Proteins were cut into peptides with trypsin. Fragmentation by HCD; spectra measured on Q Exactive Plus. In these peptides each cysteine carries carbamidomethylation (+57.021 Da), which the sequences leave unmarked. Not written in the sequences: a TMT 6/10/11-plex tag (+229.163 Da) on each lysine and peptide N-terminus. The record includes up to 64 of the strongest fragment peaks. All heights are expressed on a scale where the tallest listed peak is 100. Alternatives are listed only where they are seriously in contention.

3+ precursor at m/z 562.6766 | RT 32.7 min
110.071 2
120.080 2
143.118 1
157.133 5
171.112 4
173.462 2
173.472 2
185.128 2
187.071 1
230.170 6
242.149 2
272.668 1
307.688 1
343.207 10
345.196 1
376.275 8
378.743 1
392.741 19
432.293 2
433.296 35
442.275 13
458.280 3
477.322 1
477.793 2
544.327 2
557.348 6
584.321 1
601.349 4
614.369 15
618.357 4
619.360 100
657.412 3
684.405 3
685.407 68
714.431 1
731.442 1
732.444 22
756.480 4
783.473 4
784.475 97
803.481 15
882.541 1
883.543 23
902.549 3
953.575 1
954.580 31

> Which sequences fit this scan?
1. DLVGAVVAIGEGK [0.99]

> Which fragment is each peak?
376.275 [y1] | 433.296 [y2] | 619.360 [y4] | 732.444 [y5] | 803.481 [y6] | 902.549 [y7] | 345.196 [b1] | 458.280 [b2] | 557.348 [b3] | 614.369 [b4] | 685.407 [b5] | 784.475 [b6] | 883.543 [b7] | 954.580 [b8] | 544.327 [y3-18] | 272.668 [y3-18^2+] | 601.349 [y4-18] | 714.431 [y5-18] | 657.412 [a5] | 756.480 [a6] | 143.118 [int AV-28] | 157.133 [int AI-28] | 171.112 [int AV] | 185.128 [int AI] | 187.071 [int GE] | 242.149 [int AIG] | 230.170 [tag ion]

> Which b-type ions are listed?
b1, b2, b3, b4, b5, b6, b7 and b8.